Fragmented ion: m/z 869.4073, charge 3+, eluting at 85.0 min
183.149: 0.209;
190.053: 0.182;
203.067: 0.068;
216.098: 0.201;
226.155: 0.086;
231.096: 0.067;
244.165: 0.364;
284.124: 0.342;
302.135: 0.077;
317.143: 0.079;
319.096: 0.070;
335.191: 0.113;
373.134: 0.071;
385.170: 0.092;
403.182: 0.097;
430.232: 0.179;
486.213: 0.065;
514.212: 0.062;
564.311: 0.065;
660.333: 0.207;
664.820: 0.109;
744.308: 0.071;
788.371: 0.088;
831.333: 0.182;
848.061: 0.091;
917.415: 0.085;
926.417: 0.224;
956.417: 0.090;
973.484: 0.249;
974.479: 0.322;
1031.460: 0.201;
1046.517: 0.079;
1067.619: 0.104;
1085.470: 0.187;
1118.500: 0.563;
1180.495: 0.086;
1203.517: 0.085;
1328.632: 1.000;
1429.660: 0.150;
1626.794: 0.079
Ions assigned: 244.165 (y2 +PK), 430.232 (y4 +GE), 788.371 (y7 +QTE), 917.415 (y8 +E), 1031.460 (y9 +N), 1118.500 (y10 +S), 1328.632 (y12 +PI), 664.820 (y12²⁺), 1429.660 (y13 +T), 203.067 (b2 +DS), 302.135 (b3 +V), 403.182 (b4 +T), 226.155 (y2-H2O), 284.124 (b3-H2O), 385.170 (b4-H2O), 514.212 (b5-H2O), 744.308 (b7-H2O), 831.333 (b8-H2O), 216.098 (int. SQ), 231.096 (int. TE), 317.143 (int. SQT)
Interpretation: DSVTETESISQTPISNEQTEGEPK, 0.90
PTMs: none; Monoisotopic mass: 2605.1879 Da; Mass error: +4.7 ppm; Matched intensity: 62%; Backbone bonds with an ion: 11 of 23; Measured neutral mass: 2605.200 Da; Stretches of unproven order: D1-S2, E5-Q11, P13-I14, Q18-E20, G21-E22, P23-K24

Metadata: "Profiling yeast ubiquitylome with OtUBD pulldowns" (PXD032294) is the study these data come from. The origin of the sample is Saccharomyces cerevisiae. Experimental condition: material: whole cell lysate, affinity pulldown eluate; medium: YPD; time: mid-exponential phase. The enzyme used for digestion was trypsin. The spectra were recorded on Q Exactive.